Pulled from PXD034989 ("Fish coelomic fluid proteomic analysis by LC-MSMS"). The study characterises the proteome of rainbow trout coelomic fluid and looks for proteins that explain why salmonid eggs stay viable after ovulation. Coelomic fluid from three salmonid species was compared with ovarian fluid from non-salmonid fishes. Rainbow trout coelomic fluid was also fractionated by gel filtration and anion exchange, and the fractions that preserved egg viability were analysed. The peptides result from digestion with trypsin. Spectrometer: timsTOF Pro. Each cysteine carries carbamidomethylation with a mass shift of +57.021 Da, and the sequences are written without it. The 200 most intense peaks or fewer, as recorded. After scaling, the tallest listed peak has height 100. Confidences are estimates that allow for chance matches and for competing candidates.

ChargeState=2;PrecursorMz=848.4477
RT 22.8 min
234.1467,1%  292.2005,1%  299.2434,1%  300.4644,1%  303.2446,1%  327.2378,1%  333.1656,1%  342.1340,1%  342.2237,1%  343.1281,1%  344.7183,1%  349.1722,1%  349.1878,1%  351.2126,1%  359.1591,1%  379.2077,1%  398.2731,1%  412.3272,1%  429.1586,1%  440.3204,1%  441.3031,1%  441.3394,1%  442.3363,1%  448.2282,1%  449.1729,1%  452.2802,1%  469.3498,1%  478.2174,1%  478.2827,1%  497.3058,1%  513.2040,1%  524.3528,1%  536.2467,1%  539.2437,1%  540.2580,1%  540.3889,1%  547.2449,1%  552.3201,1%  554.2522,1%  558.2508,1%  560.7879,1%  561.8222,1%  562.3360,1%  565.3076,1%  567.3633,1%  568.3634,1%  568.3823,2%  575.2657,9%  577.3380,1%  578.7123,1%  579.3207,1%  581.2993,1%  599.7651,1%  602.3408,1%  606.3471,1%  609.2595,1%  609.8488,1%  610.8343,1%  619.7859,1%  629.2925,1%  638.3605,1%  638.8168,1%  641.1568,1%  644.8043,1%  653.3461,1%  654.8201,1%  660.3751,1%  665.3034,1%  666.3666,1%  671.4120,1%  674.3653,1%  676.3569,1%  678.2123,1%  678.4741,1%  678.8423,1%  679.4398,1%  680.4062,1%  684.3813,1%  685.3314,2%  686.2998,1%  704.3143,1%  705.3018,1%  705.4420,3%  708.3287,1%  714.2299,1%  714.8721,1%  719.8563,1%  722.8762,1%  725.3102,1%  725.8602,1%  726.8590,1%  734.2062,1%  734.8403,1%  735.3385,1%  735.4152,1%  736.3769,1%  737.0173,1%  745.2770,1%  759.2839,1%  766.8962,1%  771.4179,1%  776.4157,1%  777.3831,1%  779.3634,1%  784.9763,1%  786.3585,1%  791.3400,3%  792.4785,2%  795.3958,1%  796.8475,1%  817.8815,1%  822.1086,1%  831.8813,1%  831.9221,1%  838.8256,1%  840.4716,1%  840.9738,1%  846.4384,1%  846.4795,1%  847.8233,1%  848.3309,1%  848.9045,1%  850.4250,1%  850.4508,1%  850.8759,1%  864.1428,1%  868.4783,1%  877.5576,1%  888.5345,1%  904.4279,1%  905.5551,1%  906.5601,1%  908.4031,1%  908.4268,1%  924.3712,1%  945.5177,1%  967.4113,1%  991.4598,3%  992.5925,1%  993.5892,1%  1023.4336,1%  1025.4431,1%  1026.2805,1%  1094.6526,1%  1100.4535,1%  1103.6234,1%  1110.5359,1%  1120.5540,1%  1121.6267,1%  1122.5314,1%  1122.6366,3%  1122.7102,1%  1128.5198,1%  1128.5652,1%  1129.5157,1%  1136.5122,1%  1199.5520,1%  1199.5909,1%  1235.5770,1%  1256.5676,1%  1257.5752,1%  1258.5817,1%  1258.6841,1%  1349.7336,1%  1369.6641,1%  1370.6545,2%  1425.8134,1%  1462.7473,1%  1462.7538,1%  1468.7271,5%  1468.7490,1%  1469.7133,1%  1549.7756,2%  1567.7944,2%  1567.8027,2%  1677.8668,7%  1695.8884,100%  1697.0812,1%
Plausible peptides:
1. KVVLGAHSLSEPEDSK (99%)
Error: -1.8 ppm
Bonds covered: 15 of 15
Neutral mass: 1694.881 Da
Order not fixed by the main ion series: none
Explained peaks:
* 1695.8884 = precursor
* 575.2657 = y5
* 1468.7271 = y14
* 791.3400 = y7
* 705.4420 = b7
* 991.4598 = y9
* 568.3823 = b6
* 1567.7944 = y15
* 685.3314 = y13++
* 1549.7756 = b15
* 792.4785 = b8
* 1462.7473 = b14
* 704.3143 = y6
* 1256.5676 = y12
* 1121.6267 = b11
* 234.1467 = y2
* 327.2378 = b3
* 440.3204 = b4
* 1103.6234 = b11-H2O
* 904.4279 = y8
* 905.5551 = b9
* 1128.5198 = y10
* 1129.5157 = y10 isotope
* 906.5601 = b9 isotope
* 540.3889 = a6
* 412.3272 = a4
* 1199.5520 = y11
* 686.2998 = y6-H2O
* 552.3201 = b11-H2O++
* 993.5892 = b10 isotope
* 992.5925 = b10
* 349.1722 = y3
* 609.8488 = b12++
* 1257.5752 = y12 isotope
* 674.3653 = b13++
* 877.5576 = a9
* 429.1586 = internal PEDS
* 478.2174 = y4
* 725.8602 = y14-H2O++
* 299.2434 = a3
* 619.7859 = y12-H2O++
* 888.5345 = b9-NH3
* 722.8762 = b14-H2O++
* 379.2077 = internal LGAH
* 1369.6641 = y13